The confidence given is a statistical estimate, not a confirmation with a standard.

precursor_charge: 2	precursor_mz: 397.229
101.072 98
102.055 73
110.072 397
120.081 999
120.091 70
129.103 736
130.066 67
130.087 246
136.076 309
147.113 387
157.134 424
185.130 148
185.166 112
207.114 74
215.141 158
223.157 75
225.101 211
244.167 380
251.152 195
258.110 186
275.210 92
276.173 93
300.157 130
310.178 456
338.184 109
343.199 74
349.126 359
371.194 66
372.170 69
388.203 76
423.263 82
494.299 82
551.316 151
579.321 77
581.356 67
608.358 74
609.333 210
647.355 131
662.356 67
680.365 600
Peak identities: 147.113 y1 +K | 310.178 y2 +Y | 423.263 y3 +I | 494.299 y4 +A | 609.333 y5 +D | 680.365 y6 +A | 185.130 b2 +LA | 300.157 b3 +D | 371.194 b4 +A | 129.103 y1-18 | 130.087 y1-17 | 662.356 y6-18 | 157.134 a2 | 343.199 a4 | 258.110 internal ADA | 136.076 imm. Y
Shortlist:
- LADAIYK: secure, 99%
Mods: none | Theoretical neutral mass: 792.4382 Da | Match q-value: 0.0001 | Precursor neutral mass: 792.443 Da | Order not fixed by the main ion series: none

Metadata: The sample analysed here came from Saccharomyces cerevisiae. The sample: material: mitochondria; genotype: fmp40 deletion; method: Orbitrap Exploris 480, DDA positive mode. Proteolysis was carried out with trypsin. The method of fragmentation was HCD.